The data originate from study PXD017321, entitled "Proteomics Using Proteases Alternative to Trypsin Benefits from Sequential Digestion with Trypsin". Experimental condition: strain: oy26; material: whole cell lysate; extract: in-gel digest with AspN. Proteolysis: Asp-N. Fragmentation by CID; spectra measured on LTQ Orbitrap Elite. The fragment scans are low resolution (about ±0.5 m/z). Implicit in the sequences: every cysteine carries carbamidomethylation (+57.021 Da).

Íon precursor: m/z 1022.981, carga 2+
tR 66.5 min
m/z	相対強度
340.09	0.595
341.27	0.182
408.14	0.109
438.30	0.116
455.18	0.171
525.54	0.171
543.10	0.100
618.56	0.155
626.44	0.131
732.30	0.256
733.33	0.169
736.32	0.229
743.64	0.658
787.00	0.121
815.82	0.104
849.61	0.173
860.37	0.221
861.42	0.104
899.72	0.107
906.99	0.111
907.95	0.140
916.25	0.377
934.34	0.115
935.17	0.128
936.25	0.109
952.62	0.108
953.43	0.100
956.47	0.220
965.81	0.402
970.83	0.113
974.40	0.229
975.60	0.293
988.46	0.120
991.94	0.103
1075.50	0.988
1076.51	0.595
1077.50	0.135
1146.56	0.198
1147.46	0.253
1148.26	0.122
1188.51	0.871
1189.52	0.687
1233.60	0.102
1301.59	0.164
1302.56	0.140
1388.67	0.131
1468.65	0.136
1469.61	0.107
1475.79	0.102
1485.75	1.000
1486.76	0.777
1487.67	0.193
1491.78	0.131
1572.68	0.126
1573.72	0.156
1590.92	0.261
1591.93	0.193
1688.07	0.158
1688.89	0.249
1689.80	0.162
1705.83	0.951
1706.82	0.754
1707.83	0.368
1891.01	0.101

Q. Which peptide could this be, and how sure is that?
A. DVSNGSPSIITNKNYDPSH (prob. 99%)

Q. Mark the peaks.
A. y(3) at 340.09 | y(4) or b(5)-H2O at 455.18 | b(6)-NH3 at 543.10 | y(6) at 732.30 | y(13)^2+ at 743.64 | y(14)^2+ or b(15)-H2O^2+ at 787.00 | y(7) at 860.37 | y(7) 13C at 861.42 | y(17)^2+ at 916.25 | y(8)-H2O or y(18)-H2O^2+ at 956.47 | y(18)^2+ at 965.81 | y(8) at 974.40 | y(9) at 1075.50 | y(9) 13C at 1076.51 | y(10) at 1188.51 | y(10) 13C at 1189.52 | y(11) at 1301.59 | y(11) 13C at 1302.56 | y(12) at 1388.67 | y(13) at 1485.75 | y(13) 13C at 1486.76 | y(14) at 1572.68 | b(15)-NH3 at 1573.72 | b(15) at 1590.92 | b(15) 13C at 1591.93 | b(16) at 1705.83 | b(16) 13C at 1706.82